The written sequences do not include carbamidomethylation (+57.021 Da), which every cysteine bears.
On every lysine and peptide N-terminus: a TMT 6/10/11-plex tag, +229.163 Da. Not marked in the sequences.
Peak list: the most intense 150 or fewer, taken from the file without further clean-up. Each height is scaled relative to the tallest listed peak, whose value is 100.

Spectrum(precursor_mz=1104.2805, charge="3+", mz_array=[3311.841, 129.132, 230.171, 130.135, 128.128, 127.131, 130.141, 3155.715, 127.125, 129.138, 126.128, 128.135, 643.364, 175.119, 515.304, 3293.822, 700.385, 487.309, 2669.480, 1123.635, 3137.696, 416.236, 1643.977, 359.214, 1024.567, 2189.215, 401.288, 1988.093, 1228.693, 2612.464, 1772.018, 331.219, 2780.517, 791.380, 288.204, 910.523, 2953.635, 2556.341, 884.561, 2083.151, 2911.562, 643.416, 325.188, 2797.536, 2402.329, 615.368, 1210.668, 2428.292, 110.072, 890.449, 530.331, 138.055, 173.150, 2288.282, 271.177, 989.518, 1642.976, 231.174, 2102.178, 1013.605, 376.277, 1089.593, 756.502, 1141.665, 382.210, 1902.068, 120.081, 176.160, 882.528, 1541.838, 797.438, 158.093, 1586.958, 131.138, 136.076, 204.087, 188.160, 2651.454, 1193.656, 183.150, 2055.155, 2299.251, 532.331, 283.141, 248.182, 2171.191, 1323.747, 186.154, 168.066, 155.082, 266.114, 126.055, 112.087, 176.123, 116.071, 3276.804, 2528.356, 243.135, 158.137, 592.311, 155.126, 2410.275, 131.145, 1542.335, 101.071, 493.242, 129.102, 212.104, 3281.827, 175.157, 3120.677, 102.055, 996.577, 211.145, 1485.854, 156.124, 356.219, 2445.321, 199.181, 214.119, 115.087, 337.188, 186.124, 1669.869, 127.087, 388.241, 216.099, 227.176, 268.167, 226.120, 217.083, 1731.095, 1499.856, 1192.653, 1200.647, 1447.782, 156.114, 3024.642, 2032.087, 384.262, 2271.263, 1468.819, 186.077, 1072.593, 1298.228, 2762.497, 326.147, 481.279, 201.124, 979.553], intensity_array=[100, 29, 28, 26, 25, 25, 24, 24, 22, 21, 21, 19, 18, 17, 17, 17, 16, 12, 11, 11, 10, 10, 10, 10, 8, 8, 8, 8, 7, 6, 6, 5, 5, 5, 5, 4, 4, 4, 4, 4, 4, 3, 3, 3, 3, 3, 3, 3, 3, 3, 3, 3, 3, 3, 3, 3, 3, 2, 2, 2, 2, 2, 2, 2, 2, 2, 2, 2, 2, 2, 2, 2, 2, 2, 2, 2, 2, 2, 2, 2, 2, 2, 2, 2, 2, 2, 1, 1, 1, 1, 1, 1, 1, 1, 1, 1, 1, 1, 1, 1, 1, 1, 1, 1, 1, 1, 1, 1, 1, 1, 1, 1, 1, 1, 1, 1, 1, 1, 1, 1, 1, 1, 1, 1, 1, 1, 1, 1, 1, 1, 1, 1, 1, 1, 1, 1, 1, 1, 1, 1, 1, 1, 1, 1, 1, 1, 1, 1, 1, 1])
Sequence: EGVQGPLNVSLSEEGKSQEQILEILR 99%
Formula: C138[13C]8H246N36[15N]2O48; Calculated mass: 3309.8186 Da; Precursor mass error: +0.3 ppm; Protein match: Nucleoprotein TPR (TPR, P12270); Protein's organism: Homo sapiens; Residues whose order the peaks leave open: S12-E13, G15-K16
Peak identities:
* 129.132 = reporter ion
* 230.171 = tag ion
* 130.135 = reporter ion
* 128.128 = reporter ion
* 127.131 = reporter ion
* 130.141 = reporter ion
* 127.125 = reporter ion
* 129.138 = reporter ion
* 126.128 = reporter ion
* 128.135 = reporter ion
* 643.364 = b4
* 175.119 = y1
* 515.304 = b3
* 700.385 = b5
* 487.309 = a3
* 1123.635 = b9
* 416.236 = b2
* 359.214 = b1
* 1024.567 = b8
* 401.288 = y3
* 1988.093 = y15
* 1228.693 = y10
* 1772.018 = y13
* 331.219 = a1
* 288.204 = y2
* 910.523 = b7
* 884.561 = y7
* 2083.151 = b16
* 643.416 = y5
* 325.188 = internal PLN
* 615.368 = a4
* 1210.668 = b10
* 530.331 = y4
* 271.177 = y2-NH3
* 1642.976 = y12
* 231.174 = tag ion isotope
* 1013.605 = y8
* 756.502 = y6
* 1141.665 = y9
* 382.210 = internal VQGP
* 882.528 = a7
* 797.438 = b6
* 158.093 = y1-NH3
* 131.138 = reporter ion
* 2651.454 = y22-NH3
* 2055.155 = a16
* 283.141 = internal QGP
* 2171.191 = y17-NH3
* 1323.747 = b11
* 112.087 = imm(R-NH3)
* 176.123 = y1 isotope
* 2410.275 = b19-NH3
* 131.145 = reporter ion
* 101.071 = imm(Q)
* 102.055 = imm(E)
* 996.577 = y8-NH3
* 356.219 = internal ILE
* 388.241 = a2
* 268.167 = internal GPL
* 1192.653 = b10-H2O
* 384.262 = y3-NH3

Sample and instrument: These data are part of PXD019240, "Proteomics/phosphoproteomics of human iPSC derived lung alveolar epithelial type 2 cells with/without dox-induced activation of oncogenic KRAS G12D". Organism: Homo sapiens. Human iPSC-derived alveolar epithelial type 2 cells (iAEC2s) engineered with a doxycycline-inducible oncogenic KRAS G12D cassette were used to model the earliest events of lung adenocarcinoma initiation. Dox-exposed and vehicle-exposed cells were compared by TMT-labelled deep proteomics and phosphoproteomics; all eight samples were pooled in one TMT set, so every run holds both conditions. Sample conditions: strain: iPSC line with NKX2-1 GFP and SFTPC tdTomato reporters; material: iPSC-derived alveolar epithelial type 2 cells; genotype: doxycycline-inducible KRAS G12D in AAVS1; extract: whole proteome; tmt mix: doxycycline vs vehicle. The proteins were cleaved with trypsin. Spectra from Q Exactive HF-X. Fragment m/z values are singly charged equivalents where a charge could be assigned, and as recorded otherwise.